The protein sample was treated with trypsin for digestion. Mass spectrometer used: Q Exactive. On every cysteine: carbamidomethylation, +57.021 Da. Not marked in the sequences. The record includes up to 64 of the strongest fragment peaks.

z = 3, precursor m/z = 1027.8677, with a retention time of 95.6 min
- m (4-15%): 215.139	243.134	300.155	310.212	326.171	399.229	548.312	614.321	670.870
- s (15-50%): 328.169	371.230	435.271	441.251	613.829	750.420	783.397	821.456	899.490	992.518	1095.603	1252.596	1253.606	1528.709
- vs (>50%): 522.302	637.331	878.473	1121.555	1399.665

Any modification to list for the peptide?
None to report.

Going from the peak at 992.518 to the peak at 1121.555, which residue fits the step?
Delta = 129.037; match: glutamate (E) (residue mass 129.043).

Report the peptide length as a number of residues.
Length: 28 residues.

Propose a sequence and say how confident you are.
LEGVVTNSVPVMILTEFMENGALDSFLR (99%)

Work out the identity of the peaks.
215.139  a2
243.134  b2
300.155  b3
328.169  int. PVM
371.230  a4
399.229  b4
435.271  y3
441.251  int. PVMI
522.302  y4
637.331  y5
750.420  y6
783.397  b8-NH3
821.456  y7
878.473  y8
899.490  b9
992.518  y9
1095.603  b11
1121.555  y10
1252.596  y11
1399.665  y12
1528.709  y13

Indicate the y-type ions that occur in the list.
y3, y4, y5, y6, y7, y8, y9, y10, y11, y12 and y13.

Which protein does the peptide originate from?
Ephrin type-B receptor 4 (Ephb4, P54761), residues 679 to 706.